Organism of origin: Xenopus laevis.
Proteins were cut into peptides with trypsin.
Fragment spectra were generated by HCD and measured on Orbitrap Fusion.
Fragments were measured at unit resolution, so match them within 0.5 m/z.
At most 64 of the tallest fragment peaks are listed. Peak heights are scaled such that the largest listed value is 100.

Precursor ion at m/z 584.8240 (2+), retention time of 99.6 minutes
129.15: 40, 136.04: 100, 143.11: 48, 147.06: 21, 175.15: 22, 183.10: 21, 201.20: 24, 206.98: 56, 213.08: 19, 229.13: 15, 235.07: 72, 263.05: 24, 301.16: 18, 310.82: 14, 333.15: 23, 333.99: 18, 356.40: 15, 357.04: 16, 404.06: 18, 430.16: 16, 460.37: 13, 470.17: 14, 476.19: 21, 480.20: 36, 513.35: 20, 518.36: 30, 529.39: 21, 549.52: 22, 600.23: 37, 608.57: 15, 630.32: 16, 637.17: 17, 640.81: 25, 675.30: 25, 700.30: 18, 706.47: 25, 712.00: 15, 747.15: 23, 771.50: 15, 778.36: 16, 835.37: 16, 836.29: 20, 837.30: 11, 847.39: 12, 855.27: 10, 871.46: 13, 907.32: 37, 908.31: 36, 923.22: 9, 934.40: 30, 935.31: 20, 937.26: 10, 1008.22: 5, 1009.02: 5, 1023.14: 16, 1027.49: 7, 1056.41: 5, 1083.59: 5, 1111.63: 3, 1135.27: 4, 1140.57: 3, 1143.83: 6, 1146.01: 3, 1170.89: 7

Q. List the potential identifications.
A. AYVELLFWK - almost certain, 99%

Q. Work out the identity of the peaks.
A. 129.15 y1-18, 136.04 Imm-Y, 147.06 y1, 206.98 a2, 235.07 b2, 333.15 y2, 480.20 y3, 549.52 y8^2+, 706.47 y5, 835.37 y6, 836.29 b7, 837.30 b7 13C, 934.40 y7, 935.31 y7 13C

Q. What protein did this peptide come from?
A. Protein timeless homolog isoform X1 (timeless.L, A0A8J1M9S8), residues 784 to 792; number of other genes with the same peptide: 4.

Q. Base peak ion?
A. m/z 136.04 = Imm-Y; the immonium ion of tyrosine.